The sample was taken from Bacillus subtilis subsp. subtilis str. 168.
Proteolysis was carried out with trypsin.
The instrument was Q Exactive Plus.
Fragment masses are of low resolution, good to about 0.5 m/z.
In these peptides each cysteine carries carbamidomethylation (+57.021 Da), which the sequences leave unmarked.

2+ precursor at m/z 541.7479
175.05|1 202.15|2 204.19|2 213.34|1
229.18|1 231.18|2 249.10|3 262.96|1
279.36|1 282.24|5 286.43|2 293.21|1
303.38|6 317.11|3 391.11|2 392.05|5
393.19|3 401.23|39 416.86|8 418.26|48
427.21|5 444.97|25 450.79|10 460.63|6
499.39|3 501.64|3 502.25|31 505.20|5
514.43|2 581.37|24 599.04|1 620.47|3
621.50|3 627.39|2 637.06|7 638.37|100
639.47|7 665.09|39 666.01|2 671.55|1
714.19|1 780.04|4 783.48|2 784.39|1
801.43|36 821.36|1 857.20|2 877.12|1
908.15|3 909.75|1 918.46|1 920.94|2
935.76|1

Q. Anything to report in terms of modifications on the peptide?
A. Yes, the peptide is modified: cyclisation to pyroglutamate on the N-terminus.

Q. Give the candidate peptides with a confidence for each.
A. [Gln->pyro-Glu]-QAVYGYDQR
Match probability: 99%

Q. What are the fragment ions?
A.
282.24  b3
303.38  y2
401.23  y6++ or y3-NH3
418.26  y3
427.21  b4-H2O
450.79  y7++
502.25  b5
581.37  y4
620.47  y5-H2O
638.37  y5
639.47  y5 isotope
801.43  y6

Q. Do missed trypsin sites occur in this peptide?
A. Zero missed sites.

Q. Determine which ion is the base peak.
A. The peak at m/z 638.37 is assigned to y5, which represents the last 5 residues (GYDQR), charge 1+.